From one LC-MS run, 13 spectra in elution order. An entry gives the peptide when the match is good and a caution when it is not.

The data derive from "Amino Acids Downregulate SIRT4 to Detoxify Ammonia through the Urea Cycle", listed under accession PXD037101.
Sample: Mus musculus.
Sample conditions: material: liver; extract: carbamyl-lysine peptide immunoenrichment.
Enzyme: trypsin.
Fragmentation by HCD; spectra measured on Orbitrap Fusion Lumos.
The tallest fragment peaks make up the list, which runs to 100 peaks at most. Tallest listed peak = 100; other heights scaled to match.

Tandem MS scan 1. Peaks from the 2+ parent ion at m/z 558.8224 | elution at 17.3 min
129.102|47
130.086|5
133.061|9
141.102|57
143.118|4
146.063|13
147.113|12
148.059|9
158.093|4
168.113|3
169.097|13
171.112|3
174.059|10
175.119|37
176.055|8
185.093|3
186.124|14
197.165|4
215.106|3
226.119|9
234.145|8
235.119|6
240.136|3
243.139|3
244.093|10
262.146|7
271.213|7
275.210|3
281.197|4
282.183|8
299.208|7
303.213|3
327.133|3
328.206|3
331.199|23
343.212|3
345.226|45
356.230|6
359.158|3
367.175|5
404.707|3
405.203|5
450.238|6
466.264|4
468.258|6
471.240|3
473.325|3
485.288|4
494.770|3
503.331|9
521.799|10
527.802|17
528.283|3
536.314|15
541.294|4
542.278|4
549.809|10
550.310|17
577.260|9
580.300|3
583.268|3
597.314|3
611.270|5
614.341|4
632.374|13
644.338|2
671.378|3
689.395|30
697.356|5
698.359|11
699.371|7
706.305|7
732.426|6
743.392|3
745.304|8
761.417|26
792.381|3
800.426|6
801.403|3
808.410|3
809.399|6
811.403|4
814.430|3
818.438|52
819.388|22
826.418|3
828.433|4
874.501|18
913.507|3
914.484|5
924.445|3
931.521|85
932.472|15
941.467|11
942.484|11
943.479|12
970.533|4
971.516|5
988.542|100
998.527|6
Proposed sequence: KGIEE(cam)SLKR
Chance of being right: 0.50
Competing matches: KGIEESLK(cam)R, 0.10; KGIE(cam)ESLKR, 0.10
The site of the modification is ambiguous.
Fragment matches, taking the likeliest candidate:
143.118: int GI-CO
158.093: y1-NH3
168.113: b2-H2O
169.097: b2-NH3
171.112: int GI
175.119: y1
186.124: b2
271.213: a3
281.197: b3-H2O
282.183: b3-NH3
299.208: b3
303.213: y2
466.264: y7^2+
494.770: y8^2+
503.331: y4
550.310: parent-NH3^2+
671.378: y5-H2O
689.395: y5
800.426: y6-H2O
801.403: y6-NH3
814.430: b7
818.438: y6
913.507: y7-H2O
931.521: y7
970.533: y8-H2O
971.516: y8-NH3
988.542: y8

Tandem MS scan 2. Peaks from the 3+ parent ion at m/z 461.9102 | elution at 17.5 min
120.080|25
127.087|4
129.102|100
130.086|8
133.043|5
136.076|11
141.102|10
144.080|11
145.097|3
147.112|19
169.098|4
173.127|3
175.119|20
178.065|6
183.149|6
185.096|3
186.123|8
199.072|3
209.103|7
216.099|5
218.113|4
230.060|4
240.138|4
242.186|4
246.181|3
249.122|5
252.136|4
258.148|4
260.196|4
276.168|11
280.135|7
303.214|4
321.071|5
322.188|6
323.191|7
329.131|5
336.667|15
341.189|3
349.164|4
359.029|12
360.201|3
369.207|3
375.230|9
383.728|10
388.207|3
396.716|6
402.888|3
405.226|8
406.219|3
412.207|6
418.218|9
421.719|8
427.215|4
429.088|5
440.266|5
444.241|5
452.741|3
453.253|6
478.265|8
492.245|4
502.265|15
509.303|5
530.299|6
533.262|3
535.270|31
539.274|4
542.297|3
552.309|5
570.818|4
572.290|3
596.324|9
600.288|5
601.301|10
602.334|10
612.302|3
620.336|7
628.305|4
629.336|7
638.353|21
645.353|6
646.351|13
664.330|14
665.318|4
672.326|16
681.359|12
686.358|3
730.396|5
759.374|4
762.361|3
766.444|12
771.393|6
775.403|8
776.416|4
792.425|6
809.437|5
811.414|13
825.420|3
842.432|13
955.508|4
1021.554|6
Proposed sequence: NEK(cam)IAVHC(cam)TVR
Chance of being right: 0.75
Fragment matches:
133.043: immonium C(cam)
175.119: y1
216.099: a2
336.667: y5^2+
375.230: y3
421.719: y7^2+
478.265: y8^2+
535.270: y4
542.297: b4
570.818: y9^2+
672.326: y5
771.393: y6
825.420: y7-NH3
842.432: y7
955.508: y8

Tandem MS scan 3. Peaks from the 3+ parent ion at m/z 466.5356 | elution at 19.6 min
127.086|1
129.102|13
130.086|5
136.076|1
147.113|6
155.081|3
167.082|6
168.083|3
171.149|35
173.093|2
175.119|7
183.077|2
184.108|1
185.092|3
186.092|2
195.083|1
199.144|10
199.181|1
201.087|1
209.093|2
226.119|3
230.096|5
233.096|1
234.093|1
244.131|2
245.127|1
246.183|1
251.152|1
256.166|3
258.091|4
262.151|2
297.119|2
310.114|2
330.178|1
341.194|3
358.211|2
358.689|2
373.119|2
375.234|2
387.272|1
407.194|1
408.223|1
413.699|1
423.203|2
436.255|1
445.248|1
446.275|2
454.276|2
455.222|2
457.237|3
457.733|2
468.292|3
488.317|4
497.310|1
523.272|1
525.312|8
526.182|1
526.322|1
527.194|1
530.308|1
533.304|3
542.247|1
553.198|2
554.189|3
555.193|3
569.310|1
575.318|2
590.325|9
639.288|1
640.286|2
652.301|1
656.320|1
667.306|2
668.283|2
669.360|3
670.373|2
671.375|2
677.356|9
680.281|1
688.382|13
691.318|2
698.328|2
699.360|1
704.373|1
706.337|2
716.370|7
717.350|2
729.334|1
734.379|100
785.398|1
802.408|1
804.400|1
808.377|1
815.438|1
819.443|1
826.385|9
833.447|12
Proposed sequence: EANPC(cam)PC(cam)DIGHK
Chance of being right: 0.90
Calculated mass: 1396.5864 Da
Mass error: -1.0 ppm
Matched intensity: 14%
Bond coverage: 8 of 11
Specificity: one end was not made by the enzyme
Fragment matches:
129.102: y1-H2O
130.086: y1-NH3
147.113: y1
173.093: a2
183.077: b2-H2O
201.087: b2
297.119: b3-H2O
341.194: y3
413.699: y7^2+
454.276: y4
542.247: y9^2+
555.193: b5-NH3
569.310: y5
729.334: y6
808.377: y7-H2O
826.385: y7

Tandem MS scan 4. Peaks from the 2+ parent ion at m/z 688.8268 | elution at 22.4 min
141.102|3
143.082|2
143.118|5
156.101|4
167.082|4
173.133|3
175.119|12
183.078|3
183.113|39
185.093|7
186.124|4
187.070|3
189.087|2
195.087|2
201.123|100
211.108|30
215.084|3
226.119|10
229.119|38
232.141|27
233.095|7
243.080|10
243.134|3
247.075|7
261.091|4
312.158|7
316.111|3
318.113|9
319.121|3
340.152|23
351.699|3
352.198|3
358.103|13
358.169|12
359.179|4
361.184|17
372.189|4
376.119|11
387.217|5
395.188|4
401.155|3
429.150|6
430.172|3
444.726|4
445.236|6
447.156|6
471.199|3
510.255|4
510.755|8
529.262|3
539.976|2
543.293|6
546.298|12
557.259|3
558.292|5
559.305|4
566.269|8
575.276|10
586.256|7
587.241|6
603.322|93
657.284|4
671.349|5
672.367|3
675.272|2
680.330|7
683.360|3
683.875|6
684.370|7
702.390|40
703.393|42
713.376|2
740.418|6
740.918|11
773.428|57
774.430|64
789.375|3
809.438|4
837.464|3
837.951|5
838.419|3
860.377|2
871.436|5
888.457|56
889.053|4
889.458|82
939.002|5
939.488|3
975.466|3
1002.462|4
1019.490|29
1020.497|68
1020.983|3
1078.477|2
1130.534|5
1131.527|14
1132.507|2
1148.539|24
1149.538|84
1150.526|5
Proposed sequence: EVEMDAVGK(cam)EGR
Chance of being right: 0.75
Fragment matches:
175.119: y1
187.070: int DA
201.123: a2
211.108: b2-H2O
229.119: b2
232.141: y2
233.095: int EM-CO
243.080: int EM-H2O
247.075: int MD
261.091: int EM
318.113: int MDA
340.152: b3-H2O
351.699: y6^2+
361.184: y3
372.189: int GK(cam)E
376.119: int EMD
387.217: y7^2+
444.726: y8^2+
447.156: int EMDA
510.255: y9^2+
546.298: y4
603.322: y5
675.272: b6
702.390: y6
773.428: y7
871.436: y8-NH3
888.457: y8
1002.462: y9-NH3
1019.490: y9
1130.534: y10-H2O
1148.539: y10

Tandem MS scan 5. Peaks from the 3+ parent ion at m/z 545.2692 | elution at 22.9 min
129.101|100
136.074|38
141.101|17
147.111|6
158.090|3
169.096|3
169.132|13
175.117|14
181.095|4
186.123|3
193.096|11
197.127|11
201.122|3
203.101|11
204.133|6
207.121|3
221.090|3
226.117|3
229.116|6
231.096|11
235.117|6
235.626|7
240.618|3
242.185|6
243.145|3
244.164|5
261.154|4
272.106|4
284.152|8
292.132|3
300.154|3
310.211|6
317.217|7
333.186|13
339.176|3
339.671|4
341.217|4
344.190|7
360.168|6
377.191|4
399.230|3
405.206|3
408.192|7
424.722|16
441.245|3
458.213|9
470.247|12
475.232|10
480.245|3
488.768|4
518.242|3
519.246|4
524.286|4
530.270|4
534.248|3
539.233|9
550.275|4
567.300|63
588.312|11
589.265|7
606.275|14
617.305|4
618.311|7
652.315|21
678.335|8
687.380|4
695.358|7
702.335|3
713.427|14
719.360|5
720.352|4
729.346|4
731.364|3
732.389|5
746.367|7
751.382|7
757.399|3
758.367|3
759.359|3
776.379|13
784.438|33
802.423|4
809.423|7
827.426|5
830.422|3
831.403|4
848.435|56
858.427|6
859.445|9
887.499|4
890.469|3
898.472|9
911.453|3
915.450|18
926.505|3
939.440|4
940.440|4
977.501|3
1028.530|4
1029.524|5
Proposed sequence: K(cam)GTMMIGYQPHGTR
Chance of being right: 0.65
Competing matches: (cam)-KGTMMIGYQPHGTR, 0.05
The site of the modification is ambiguous.
Fragment matches, taking the likeliest candidate:
136.074: immonium Y
158.090: y1-NH3
175.117: y1
226.117: b2-NH3
229.116: b4-H2O^2+
235.626: y4^2+
243.145: b2
284.152: y5^2+
333.186: y3
339.176: y6-H2O^2+
339.671: y6-NH3^2+
344.190: b3
458.213: b4-NH3
470.247: y4
475.232: b4
534.248: b9^2+
550.275: y5-NH3
567.300: y5
606.275: b5
678.335: y6-NH3
695.358: y6
702.335: b6-NH3
719.360: b6
758.367: b7-H2O
759.359: b7-NH3
776.379: b7
858.427: y7
911.453: a8
915.450: y8
939.440: b8
940.440: b8 iso1
1028.530: y9

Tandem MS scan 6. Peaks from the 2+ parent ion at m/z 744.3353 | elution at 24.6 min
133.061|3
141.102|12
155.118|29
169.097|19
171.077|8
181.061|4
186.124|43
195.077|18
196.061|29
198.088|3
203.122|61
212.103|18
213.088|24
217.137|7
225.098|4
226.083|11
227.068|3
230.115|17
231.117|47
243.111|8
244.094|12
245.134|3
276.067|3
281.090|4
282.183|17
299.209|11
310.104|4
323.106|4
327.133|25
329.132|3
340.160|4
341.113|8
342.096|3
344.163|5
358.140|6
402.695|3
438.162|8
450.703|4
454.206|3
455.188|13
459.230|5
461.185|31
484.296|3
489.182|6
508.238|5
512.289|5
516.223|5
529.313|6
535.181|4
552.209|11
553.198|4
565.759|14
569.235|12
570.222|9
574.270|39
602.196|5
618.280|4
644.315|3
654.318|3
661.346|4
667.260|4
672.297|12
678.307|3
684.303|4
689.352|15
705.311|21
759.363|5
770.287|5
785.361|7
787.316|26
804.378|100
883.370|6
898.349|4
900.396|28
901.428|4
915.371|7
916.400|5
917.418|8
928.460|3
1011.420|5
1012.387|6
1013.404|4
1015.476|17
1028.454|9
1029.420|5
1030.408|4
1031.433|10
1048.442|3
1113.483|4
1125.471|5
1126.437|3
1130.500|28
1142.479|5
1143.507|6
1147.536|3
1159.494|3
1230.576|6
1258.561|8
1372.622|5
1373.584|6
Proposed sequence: VMIK(cam)C(cam)DPNDQNP
Chance of being right: 0.75
Fragment matches:
203.122: a2
212.103: y2-H2O
213.088: y2-NH3
230.115: y2
231.117: b2
327.133: int DPN
358.140: int NDQ
402.695: b6^2+
455.188: y4-H2O
461.185: int K(cam)C(cam)D
508.238: b8^2+
512.289: b4-NH3
529.313: b4
565.759: b9^2+
569.235: y5-H2O
570.222: y5-NH3
574.270: int IK(cam)C(cam)D
667.260: y6-NH3
684.303: y6
689.352: b5
804.378: b6
901.428: b7
1015.476: b8
1113.483: b9-NH3
1130.500: b9
1258.561: b10
1372.622: b11

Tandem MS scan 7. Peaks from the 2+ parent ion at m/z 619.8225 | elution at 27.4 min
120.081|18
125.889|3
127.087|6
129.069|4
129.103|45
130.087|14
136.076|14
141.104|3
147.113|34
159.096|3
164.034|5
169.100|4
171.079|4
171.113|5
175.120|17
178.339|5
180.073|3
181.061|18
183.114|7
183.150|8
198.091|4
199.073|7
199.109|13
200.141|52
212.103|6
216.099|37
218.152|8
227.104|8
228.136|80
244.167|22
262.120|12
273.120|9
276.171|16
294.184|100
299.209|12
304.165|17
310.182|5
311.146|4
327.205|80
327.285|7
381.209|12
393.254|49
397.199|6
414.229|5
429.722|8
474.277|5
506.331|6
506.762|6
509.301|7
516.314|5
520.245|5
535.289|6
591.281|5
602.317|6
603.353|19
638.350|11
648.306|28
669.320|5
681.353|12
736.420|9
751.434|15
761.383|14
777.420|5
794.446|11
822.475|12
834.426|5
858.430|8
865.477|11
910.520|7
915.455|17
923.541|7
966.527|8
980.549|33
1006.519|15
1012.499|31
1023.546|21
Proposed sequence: SQGTALEK(carb)YAK
Chance of being right: 0.75
Fragment matches:
129.103: y1-H2O
130.087: y1-NH3
136.076: immonium Y
147.113: y1
198.091: b2-H2O
199.073: b2-NH3
200.141: y2-H2O
216.099: b2
218.152: y2
273.120: b3
381.209: y3
429.722: b8^2+
535.289: y4-NH3
669.320: b7-H2O
681.353: y5
777.420: y6-NH3
794.446: y6
858.430: b8
865.477: y7
966.527: y8
1006.519: y9-NH3
1023.546: y9

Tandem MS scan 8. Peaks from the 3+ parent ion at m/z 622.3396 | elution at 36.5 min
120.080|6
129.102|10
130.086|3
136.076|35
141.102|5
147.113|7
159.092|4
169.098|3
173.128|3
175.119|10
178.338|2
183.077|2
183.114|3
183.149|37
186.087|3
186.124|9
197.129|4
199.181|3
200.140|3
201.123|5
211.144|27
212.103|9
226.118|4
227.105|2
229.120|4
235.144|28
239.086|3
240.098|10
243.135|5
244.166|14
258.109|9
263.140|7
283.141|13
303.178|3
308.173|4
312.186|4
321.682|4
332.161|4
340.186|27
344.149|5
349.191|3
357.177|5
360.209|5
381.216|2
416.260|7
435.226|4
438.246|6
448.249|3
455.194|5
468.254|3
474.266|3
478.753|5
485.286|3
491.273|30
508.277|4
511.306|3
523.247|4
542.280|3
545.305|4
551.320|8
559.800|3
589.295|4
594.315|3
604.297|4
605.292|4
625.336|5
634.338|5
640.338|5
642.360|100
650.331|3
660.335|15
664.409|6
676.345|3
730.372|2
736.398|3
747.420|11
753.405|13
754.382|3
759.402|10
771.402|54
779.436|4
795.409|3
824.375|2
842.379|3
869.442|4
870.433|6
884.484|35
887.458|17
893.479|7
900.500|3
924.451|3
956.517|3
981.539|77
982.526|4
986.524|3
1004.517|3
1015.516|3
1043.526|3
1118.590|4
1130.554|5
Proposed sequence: VYK(cam)WLPQNDLLGHPK
Chance of being right: 0.75
Fragment matches:
129.102: y1-H2O
130.086: y1-NH3
136.076: immonium Y
147.113: y1
159.092: immonium W
235.144: a2
244.166: y2
263.140: b2
381.216: y7-H2O^2+
438.246: y4
448.249: b3
551.320: y5
559.800: y10^2+
634.338: b4
664.409: y6
747.420: b5
779.436: y7
893.479: y8
1004.517: y9-NH3
1118.590: y10

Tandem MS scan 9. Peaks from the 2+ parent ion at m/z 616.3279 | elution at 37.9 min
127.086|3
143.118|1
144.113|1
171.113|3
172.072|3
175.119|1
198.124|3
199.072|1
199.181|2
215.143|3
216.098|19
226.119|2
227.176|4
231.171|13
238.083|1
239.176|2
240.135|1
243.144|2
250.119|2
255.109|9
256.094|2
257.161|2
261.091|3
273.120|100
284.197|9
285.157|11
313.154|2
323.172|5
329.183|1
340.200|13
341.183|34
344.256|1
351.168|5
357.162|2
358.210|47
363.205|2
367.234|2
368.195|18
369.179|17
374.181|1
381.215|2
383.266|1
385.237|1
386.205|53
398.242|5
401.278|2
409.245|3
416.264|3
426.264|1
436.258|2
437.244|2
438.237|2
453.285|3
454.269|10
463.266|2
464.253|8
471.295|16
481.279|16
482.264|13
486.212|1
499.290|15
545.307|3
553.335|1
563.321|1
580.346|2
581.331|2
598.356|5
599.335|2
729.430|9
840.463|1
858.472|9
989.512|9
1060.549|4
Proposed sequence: K(carb)AMEIAEALGR
Chance of being right: 0.35
Fragment matches:
144.113: a1
175.119: y1
226.119: b2-NH3
243.144: b2
357.162: b3-NH3
374.181: b3
416.264: y4
545.307: y5
729.430: y7
840.463: y8-H2O
858.472: y8
989.512: y9
1060.549: y10

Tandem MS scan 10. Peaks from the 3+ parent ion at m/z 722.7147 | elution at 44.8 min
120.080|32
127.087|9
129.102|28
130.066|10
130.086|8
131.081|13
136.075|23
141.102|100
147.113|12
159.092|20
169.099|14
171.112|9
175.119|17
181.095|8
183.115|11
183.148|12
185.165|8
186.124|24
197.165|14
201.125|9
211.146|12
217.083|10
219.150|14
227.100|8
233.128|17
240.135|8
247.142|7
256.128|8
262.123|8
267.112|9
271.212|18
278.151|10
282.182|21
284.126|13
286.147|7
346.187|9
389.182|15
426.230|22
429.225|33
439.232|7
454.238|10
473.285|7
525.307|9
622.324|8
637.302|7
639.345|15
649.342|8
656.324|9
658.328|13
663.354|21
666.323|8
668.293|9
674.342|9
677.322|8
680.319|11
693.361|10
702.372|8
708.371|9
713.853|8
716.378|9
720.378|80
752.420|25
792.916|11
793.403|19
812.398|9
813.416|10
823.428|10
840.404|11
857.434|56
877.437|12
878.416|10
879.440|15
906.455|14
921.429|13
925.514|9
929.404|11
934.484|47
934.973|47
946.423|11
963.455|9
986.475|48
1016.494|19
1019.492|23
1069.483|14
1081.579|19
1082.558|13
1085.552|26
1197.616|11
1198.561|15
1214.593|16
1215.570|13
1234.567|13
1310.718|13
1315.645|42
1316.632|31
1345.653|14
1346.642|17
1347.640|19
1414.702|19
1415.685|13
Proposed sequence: K(cam)IGPEGLVTEVEHGGFLGNR
Chance of being right: 0.65
Competing matches: (cam)-KIGPEGLVTEVEHGGFLGNR, 0.25
The site of the modification is ambiguous.
Fragment matches, taking the likeliest candidate:
120.080: immonium F
141.102: b2-H2O^2+
171.112: int IG
175.119: y1
183.115: int VT-H2O
201.125: int VT
271.212: a2
282.182: b2-NH3
284.126: int GPE
346.187: y3
429.225: y8^2+
622.324: b6-NH3
639.345: b6
658.328: y12^2+
663.354: y6
720.378: y7
752.420: b7
792.916: y15^2+
840.404: y8-NH3
857.434: y8
934.484: y18^2+
986.475: y9
1081.579: b10
1085.552: y10
1214.593: y11
1315.645: y12
1414.702: y13

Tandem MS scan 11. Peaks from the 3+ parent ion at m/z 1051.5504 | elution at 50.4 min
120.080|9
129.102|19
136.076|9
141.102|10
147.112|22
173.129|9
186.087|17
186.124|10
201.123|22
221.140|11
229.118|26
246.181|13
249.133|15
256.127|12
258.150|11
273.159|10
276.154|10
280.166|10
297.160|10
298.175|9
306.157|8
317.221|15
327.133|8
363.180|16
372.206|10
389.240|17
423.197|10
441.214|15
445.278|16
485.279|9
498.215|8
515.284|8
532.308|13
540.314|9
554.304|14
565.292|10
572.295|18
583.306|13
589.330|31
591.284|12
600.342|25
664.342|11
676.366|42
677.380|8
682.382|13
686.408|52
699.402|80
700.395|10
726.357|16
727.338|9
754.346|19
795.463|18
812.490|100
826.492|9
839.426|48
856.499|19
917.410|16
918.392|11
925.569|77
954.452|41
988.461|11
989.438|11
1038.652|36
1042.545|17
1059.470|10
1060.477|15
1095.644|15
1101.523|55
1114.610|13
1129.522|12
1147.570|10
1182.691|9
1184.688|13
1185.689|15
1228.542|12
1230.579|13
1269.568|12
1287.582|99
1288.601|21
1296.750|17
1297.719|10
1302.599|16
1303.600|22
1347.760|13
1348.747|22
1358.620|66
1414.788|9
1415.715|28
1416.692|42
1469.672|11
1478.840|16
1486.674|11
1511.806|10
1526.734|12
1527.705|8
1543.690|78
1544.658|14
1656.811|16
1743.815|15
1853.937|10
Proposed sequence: VEVSK(cam)VLILGSGGLSIGQAGEFDYSGSQAVK
Chance of being right: 0.70
Fragment matches:
120.080: immonium F
129.102: y1-H2O
136.076: immonium Y
147.112: y1
186.087: int GQ
201.123: a2
229.118: b2
246.181: y2
317.221: y3
445.278: y4
515.284: y5-NH3
532.308: y5
583.306: b5-NH3
589.330: y6
600.342: b5
676.366: y7
682.382: b6-NH3
699.402: b6
795.463: b7-NH3
812.490: b7
839.426: y8
925.569: b8
954.452: y9
1038.652: b9
1101.523: y10
1269.568: y12-H2O
1287.582: y12
1296.750: b13
1358.620: y13
1478.840: b15-H2O
1486.674: y14
1543.690: y15
1743.815: y17

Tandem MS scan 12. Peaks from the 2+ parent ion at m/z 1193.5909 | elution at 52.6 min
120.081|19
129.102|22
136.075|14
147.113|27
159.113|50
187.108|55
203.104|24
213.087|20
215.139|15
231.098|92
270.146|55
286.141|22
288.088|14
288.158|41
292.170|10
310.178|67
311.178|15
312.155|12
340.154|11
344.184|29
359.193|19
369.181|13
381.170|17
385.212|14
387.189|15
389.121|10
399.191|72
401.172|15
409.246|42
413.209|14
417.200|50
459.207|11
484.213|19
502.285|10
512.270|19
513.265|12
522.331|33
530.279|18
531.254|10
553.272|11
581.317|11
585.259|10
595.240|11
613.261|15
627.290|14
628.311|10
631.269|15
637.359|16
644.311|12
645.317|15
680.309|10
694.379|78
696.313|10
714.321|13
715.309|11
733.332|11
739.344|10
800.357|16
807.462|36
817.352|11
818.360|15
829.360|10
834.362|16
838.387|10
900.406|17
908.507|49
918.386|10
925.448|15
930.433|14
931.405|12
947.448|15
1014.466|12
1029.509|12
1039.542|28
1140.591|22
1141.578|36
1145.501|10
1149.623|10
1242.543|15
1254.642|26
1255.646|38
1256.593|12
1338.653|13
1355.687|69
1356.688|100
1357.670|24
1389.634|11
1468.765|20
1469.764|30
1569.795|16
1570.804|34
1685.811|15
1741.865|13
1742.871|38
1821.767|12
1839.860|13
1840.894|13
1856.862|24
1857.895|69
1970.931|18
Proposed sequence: SVTELN(deam)GDTITNTMTLGDIVYK
Chance of being right: 0.95
Calculated mass: 2385.1621 Da
Mass error: +2.1 ppm
Matched intensity: 65%
Bond coverage: 19 of 21
Fragment matches:
129.102: y1-H2O
136.075: immonium Y
147.113: y1
159.113: a2
187.108: b2
203.104: int TE-CO
213.087: int TE-H2O
215.139: int TI
231.098: int TE
270.146: b3-H2O
286.141: int LN(deam)G
288.158: b3
310.178: y2
344.184: int TEL
387.189: int GDTI
399.191: b4-H2O
409.246: y3
417.200: b4
459.207: int TELN(deam)
502.285: a5
512.270: b5-H2O
522.331: y4
530.279: b5
627.290: b6-H2O
637.359: y5
645.317: b6
694.379: y6
807.462: y7
817.352: b8
900.406: b9-H2O
908.507: y8
1014.466: b10-NH3
1039.542: y9
1140.591: y10
1141.578: y21-NH3^2+
1254.642: y11
1255.646: y11 iso1
1338.653: y12-NH3
1355.687: y12
1356.688: y12 iso1
1468.765: y13
1469.764: y13 iso1
1569.795: y14
1741.865: y16
1839.860: y17-NH3
1856.862: y17

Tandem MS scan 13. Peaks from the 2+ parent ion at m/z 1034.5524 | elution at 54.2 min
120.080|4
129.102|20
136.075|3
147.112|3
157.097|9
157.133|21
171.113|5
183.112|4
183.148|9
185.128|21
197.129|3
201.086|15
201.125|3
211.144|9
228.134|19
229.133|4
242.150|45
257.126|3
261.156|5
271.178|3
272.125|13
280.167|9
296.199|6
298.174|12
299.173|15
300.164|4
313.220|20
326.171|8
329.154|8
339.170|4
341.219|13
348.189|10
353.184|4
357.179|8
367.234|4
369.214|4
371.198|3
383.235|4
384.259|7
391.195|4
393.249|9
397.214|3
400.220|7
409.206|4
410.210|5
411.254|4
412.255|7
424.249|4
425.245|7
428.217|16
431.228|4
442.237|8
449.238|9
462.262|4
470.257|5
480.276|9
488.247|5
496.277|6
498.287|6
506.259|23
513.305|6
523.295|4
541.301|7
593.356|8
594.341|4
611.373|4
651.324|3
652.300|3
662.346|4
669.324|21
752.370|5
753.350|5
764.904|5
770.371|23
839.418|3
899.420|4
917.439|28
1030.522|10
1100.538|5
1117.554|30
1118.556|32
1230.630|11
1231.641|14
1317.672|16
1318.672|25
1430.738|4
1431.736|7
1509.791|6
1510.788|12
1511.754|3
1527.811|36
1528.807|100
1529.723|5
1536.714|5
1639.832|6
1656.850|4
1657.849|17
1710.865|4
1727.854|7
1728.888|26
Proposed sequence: AIGVAEPLSISIFTYGTSNK
Chance of being right: 0.99
Calculated mass: 2067.0888 Da
Mass error: +0.7 ppm
Matched intensity: 61%
Bond coverage: 18 of 19
Specificity: one end was not made by the enzyme
Fragment matches:
120.080: immonium F
129.102: y1-H2O
136.075: immonium Y
147.112: y1
157.097: int GV
157.133: a2
171.113: int IG
183.112: int LS-H2O
183.148: int PL-CO
185.128: b2
201.086: int AE
201.125: int LS
211.144: int PL
228.134: int GVA
242.150: b3
261.156: y2
280.167: int PLS-H2O
298.174: int PLS
341.219: b4
348.189: y3
357.179: int GVAE
384.259: a5
412.255: b5
431.228: y4-H2O
449.238: y4
488.247: y5-H2O
506.259: y5
513.305: a6
523.295: b6-H2O
541.301: b6
611.373: int PLSISI
652.300: y6-NH3
669.324: y6
752.370: y7-H2O
753.350: y7-NH3
770.371: y7
899.420: y8-H2O
917.439: y8
1030.522: y9
1100.538: y10-NH3
1117.554: y10
1118.556: y10 iso1
1230.630: y11
1231.641: y11 iso1
1317.672: y12
1318.672: y12 iso1
1430.738: y13
1431.736: y13 iso1
1509.791: y14-H2O
1510.788: y14-NH3
1527.811: y14
1639.832: y15-NH3
1656.850: y15
1710.865: y16-NH3